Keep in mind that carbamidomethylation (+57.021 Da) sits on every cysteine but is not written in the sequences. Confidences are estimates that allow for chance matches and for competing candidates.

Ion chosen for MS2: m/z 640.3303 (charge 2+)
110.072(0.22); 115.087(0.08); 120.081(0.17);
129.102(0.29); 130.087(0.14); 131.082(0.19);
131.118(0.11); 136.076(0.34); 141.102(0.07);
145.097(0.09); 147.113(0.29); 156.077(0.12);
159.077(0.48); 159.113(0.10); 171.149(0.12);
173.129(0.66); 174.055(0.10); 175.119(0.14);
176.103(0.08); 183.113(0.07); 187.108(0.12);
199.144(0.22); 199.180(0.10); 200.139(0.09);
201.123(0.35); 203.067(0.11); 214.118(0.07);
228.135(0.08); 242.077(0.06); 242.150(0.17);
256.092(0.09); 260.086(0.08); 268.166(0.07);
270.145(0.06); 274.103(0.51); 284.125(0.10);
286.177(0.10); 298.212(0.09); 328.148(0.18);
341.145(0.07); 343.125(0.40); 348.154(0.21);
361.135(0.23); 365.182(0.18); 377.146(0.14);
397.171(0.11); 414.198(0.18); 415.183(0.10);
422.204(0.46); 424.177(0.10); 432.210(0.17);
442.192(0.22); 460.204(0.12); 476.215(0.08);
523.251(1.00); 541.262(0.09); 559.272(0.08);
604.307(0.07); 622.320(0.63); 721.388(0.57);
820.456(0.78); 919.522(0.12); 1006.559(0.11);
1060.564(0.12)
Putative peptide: TGDSVVVVTGW[+31.9898]K
Match confidence: 0.90
Mods: dioxidation on W11
Calculated mass: 1278.6456 Da
Precursor error: +0.4 ppm
Share of listed intensity explained: 76%
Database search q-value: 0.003
From protein: Pyruvate kinase (LOC118281561, A0A2H1V6Z8)
Position in protein: 510-521
Protein's organism: Spodoptera frugiperda
Neutral mass: 1278.646 Da
Peak annotations:
110.072(0.22) none; 115.087(0.08) none; 120.081(0.17) none;
129.102(0.29) y_1-H2O; 130.087(0.14) y_1-NH3; 131.082(0.19) a_2;
131.118(0.11) none; 136.076(0.34) none; 141.102(0.07) none;
145.097(0.09) none; 147.113(0.29) y_1; 156.077(0.12) none;
159.077(0.48) b_2; 159.113(0.10) int. SV-CO; 171.149(0.12) int. VV-CO;
173.129(0.66) int. VT-CO; 174.055(0.10) none; 175.119(0.14) none;
176.103(0.08) none; 183.113(0.07) int. VT-H2O; 187.108(0.12) int. SV;
199.144(0.22) int. VV; 199.180(0.10) none; 200.139(0.09) none;
201.123(0.35) int. VT; 203.067(0.11) int. DS; 214.118(0.07) none;
228.135(0.08) none; 242.077(0.06) int. GDS-H2O; 242.150(0.17) none;
256.092(0.09) b_3-H2O; 260.086(0.08) int. GDS; 268.166(0.07) int. SVV-H2O;
270.145(0.06) none; 274.103(0.51) b_3; 284.125(0.10) none;
286.177(0.10) int. SVV; 298.212(0.09) int. VVV; 328.148(0.18) none;
341.145(0.07) none; 343.125(0.40) b_4-H2O; 348.154(0.21) y_2-NH3;
361.135(0.23) b_4; 365.182(0.18) y_2; 377.146(0.14) int. TGW[+31.9898];
397.171(0.11) none; 414.198(0.18) none; 415.183(0.10) none;
422.204(0.46) y_3; 424.177(0.10) none; 432.210(0.17) a_5;
442.192(0.22) b_5-H2O; 460.204(0.12) b_5; 476.215(0.08) int. VTGW[+31.9898];
523.251(1.00) y_4; 541.262(0.09) b_6-H2O; 559.272(0.08) b_6;
604.307(0.07) y_5-H2O; 622.320(0.63) y_5; 721.388(0.57) y_6;
820.456(0.78) y_7; 919.522(0.12) y_8; 1006.559(0.11) y_9;
1060.564(0.12) none

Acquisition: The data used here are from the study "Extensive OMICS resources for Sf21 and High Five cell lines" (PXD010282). Species in the dataset: Spodoptera frugiperda and Trichoplusia ni. The sample: strain: Sf21; material: cells; extract: tryptic peptides, high pH reversed-phase prefractionated; method: MaxQuant Andromeda peak list, HCD FTMS. The proteins were cleaved with trypsin. Fragments with a clear isotope pattern were recalculated as singly charged ions.